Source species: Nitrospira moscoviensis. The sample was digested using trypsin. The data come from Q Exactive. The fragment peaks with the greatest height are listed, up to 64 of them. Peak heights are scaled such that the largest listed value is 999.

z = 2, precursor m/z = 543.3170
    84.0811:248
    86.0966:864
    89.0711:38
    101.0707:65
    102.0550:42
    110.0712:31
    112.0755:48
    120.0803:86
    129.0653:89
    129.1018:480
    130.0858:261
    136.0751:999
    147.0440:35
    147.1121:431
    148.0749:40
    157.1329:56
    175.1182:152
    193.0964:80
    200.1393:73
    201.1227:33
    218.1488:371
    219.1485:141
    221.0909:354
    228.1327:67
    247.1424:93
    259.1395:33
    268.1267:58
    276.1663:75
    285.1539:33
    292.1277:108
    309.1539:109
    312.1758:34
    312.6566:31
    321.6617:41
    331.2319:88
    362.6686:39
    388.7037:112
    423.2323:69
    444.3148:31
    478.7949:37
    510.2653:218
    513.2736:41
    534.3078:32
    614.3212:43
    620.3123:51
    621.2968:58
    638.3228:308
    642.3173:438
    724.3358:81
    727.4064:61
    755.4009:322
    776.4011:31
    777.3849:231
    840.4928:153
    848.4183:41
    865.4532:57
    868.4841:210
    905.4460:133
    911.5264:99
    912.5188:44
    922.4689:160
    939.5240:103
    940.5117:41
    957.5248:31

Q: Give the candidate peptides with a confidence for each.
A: ERLNEILAK
Match probability: 99%

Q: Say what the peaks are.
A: y(1) 147.11, y(2) 218.15, y(3) 331.23, y(4) 444.31, y(8) 2+ 478.79, b(4) 513.27, b(5) 642.32, b(5) 2+ 321.66, b(6) 755.40, b(7) 868.48, b(8) 939.52, y(1)-H2O 129.10, y(1)-NH3 130.09, y(2)-H2O 200.14, y(2)-NH3 201.12, b(5)-H2O 2+ 312.66, a(1) 102.06, a(5) 614.32, a(6) 727.41, a(7) 840.49, a(8) 911.53, p-H2O 2+ 534.31, immonium K-NH3 84.08, immonium L/I 86.10